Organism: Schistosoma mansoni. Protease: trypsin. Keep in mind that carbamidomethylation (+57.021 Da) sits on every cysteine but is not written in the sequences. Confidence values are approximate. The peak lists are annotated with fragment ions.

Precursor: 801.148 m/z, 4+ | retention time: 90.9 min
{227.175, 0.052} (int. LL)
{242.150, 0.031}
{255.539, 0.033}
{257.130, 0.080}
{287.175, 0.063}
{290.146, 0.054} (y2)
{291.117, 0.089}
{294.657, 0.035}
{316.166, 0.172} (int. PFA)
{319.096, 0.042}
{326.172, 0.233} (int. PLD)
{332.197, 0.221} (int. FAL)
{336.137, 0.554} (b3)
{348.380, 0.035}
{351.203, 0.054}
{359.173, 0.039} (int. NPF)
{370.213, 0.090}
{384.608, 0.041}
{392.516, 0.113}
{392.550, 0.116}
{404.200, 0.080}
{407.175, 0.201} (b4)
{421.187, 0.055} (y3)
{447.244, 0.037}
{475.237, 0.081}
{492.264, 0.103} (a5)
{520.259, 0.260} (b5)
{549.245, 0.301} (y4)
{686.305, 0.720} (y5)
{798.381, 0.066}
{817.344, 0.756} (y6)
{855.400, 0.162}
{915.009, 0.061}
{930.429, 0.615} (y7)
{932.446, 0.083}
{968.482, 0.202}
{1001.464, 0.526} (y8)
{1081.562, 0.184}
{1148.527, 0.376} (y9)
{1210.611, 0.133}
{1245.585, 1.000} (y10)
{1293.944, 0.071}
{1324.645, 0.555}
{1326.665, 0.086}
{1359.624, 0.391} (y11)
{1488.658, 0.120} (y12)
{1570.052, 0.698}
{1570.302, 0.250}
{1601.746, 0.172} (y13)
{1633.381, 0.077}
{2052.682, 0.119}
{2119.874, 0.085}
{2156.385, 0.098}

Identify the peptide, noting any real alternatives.
GMFALLPLDTFSHGILENPFALMHQMDR
Assignment confidence: near certain, 99%
Competing matches: nothing close

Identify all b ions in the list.
b3, b4 and b5.

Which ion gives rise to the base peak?
The ion observed at m/z 1245.585 is y10. It represents the last 10 residues (PFALMHQMDR), charge 1+.